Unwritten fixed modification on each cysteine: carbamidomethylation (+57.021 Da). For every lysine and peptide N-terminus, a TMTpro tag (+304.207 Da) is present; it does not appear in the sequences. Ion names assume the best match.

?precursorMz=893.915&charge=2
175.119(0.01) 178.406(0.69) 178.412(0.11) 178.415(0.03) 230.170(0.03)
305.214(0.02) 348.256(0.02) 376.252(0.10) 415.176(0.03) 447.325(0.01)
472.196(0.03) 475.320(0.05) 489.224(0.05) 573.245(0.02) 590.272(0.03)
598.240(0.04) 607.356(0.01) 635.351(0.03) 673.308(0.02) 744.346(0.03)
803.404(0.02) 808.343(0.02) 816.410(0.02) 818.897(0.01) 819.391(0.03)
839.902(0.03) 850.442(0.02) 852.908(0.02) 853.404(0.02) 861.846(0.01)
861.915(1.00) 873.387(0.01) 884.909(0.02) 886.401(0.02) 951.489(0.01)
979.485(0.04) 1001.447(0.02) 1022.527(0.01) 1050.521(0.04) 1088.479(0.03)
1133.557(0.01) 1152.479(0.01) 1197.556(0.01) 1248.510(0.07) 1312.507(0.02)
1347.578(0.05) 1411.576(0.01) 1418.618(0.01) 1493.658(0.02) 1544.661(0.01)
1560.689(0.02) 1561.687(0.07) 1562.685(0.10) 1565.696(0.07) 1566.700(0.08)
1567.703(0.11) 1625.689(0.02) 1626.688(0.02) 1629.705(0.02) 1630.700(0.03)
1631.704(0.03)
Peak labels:
* 175.119 = y(1) +R
* 489.224 = y(4) +GPC
* 590.272 = y(5) +T
* 808.343 = y(7) +AM[Oxidation]
* 1152.479 = y(10) +SQE
* 1312.507 = y(11) +C
* 1411.576 = y(12) +V
* 376.252 = b(1) +A
* 475.320 = b(2) +V
* 635.351 = b(3) +C
* 850.442 = b(5) +SQ
* 979.485 = b(6) +E
* 1050.521 = b(7) +A
* 1197.556 = b(8) +M[Oxidation]
* 415.176 = y(3)-NH3
* 472.196 = y(4)-NH3
* 573.245 = y(5)-NH3
* 673.308 = y(6)-CH4SO
* 744.346 = y(7)-CH4SO
* 873.387 = y(8)-CH4SO
* 1001.447 = y(9)-CH4SO
* 1088.479 = y(10)-CH4SO
* 1248.510 = y(11)-CH4SO
* 1347.578 = y(12)-CH4SO
* 1133.557 = b(8)-CH4SO
* 348.256 = a(1)
* 447.325 = a(2)
* 607.356 = a(3)
* 951.489 = a(6)
* 1022.527 = a(7)
* 861.915 = precursor-CH4SO^2
* 884.909 = precursor-H2O^2
* 305.214 = cleaved tag
Best candidate: AVCSQEAM[Oxidation]TGPCR, probability 99%
Calculated mass: 1785.8133 Da; Matched intensity: 53%; Bond coverage: 9 of 12; Taxon: Homo sapiens; Observed mass: 1785.815 Da

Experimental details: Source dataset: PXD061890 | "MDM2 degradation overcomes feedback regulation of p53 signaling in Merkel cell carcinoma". Origin (species): Homo sapiens. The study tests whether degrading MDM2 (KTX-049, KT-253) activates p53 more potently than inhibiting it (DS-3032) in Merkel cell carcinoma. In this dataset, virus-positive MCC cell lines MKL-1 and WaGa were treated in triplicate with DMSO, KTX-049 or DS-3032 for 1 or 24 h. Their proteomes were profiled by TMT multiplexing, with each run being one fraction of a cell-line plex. The protease here was trypsin. Data were collected with HCD fragmentation on Orbitrap Fusion Lumos.